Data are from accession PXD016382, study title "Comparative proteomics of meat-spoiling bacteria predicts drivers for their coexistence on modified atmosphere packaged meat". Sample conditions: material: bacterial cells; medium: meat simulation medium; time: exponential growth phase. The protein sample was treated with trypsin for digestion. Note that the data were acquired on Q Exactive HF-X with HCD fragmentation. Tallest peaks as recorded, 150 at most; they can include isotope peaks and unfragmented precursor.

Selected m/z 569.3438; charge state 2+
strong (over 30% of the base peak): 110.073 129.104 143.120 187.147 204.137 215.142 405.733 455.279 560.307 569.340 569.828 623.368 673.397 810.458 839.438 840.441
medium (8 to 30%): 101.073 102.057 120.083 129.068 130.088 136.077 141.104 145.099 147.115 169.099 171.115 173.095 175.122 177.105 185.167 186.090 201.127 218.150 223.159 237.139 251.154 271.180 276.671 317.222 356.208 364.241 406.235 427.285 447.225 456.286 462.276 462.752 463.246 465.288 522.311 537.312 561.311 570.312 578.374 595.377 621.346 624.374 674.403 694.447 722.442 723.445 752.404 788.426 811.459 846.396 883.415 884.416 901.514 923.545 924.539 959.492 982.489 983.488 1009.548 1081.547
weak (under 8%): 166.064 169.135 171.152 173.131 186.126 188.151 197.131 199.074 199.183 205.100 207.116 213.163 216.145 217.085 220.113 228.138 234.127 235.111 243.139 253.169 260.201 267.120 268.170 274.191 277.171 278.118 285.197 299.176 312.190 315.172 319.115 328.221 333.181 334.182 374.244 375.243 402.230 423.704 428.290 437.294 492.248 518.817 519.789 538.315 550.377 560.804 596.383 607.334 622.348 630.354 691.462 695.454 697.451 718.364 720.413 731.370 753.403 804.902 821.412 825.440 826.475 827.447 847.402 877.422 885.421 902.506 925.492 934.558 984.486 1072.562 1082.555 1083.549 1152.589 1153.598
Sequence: TLLHLLNEGK (confident)
Mass error: +15.5 ppm; Intensity explained: 34%; Backbone bonds with an ion: 9 of 9; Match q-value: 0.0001; Measured neutral mass: 1136.673 Da; Order not fixed by the main ion series: none
What each peak is:
| m/z | ion |
|---|---|
| 102.057 | Imm-E |
| 110.073 | Imm-H |
| 129.104 | y1-H2O+ |
| 130.088 | y1-NH3+ |
| 147.115 | y1+ |
| 186.126 | y2-H2O+ |
| 187.147 | a2+ |
| 188.151 | a2+ 13C |
| 197.131 | b2-H2O+ |
| 204.137 | y2+ |
| 215.142 | b2+ |
| 216.145 | b2+ 13C |
| 315.172 | y3-H2O+ |
| 333.181 | y3+ |
| 364.241 | LLH internal |
| 405.733 | y7++ |
| 406.235 | y7++ 13C |
| 437.294 | a4+ |
| 447.225 | y4+ |
| 462.276 | y8++ |
| 465.288 | b4+ |
| 518.817 | y9++ |
| 550.377 | a5+ |
| 560.307 | y5+ |
| 561.311 | y5+ 13C |
| 569.340 | precursor++ |
| 578.374 | b5+ |
| 673.397 | y6+ |
| 674.403 | y6+ 13C |
| 691.462 | b6+ |
| 810.458 | y7+ |
| 811.459 | y7+ 13C |
| 923.545 | y8+ |
Further peaks fit a co-eluting peptide: GAGISETFTVR (2+, m/z 569.31): b2+ 129.068, y1+ 175.122, b3+ 186.090, y2+ 274.191, b4+ 299.176, y3+ 375.243, y4+ 522.311, y6+ 752.404, y7+ 839.438, y9+ 1009.548